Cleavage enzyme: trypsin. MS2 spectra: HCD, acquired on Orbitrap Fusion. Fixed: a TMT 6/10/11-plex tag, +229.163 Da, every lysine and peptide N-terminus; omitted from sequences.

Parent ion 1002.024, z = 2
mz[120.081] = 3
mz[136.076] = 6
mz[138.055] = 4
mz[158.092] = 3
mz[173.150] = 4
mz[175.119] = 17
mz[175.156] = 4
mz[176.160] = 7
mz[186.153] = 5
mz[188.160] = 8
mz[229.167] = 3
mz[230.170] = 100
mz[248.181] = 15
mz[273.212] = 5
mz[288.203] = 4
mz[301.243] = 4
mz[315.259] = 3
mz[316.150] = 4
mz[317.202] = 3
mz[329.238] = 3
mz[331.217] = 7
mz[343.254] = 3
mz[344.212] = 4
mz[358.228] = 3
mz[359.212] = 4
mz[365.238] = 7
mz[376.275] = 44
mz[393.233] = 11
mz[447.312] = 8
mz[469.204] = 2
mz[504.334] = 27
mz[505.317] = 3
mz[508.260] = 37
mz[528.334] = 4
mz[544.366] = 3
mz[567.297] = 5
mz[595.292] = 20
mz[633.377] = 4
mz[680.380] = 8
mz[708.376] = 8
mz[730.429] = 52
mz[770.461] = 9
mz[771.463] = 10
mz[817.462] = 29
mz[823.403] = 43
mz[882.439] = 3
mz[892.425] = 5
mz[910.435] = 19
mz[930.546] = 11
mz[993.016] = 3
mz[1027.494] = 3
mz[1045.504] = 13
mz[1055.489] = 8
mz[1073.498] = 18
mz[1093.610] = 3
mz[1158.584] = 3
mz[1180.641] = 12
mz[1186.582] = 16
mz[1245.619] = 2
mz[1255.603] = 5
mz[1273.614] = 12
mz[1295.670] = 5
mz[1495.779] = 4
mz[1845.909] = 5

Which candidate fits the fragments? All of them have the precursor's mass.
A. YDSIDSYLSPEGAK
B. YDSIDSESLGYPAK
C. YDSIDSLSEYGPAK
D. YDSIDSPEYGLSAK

Best fit: A
b and y ions matched: 20 for A, 13 for B, 13 for C and 12 for D.

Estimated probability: 99%
Explained peaks: Y immonium = 136.076 | intact tag = 230.170 | internal DSI = 316.150 | a1 = 365.238 | y1 = 376.275 | b1 = 393.233 | y2 = 447.312 | y3 = 504.334 | b2 = 508.260 | a3 = 567.297 | b3 = 595.292 | y4 = 633.377 | a4 = 680.380 | b4 = 708.376 | y5 = 730.429 | y6 = 817.462 | b5 = 823.403 | a6 = 882.439 | b6-H2O = 892.425 | b6 = 910.435 | y7 = 930.546 | prec-H2O²⁺ = 993.016 | a7 = 1045.504 | b7-H2O = 1055.489 | b7 = 1073.498 | y8 = 1093.610 | a8 = 1158.584 | y9 = 1180.641 | b8 = 1186.582 | a9 = 1245.619 | b9-H2O = 1255.603 | b9 = 1273.614 | y10 = 1295.670 | y12 = 1495.779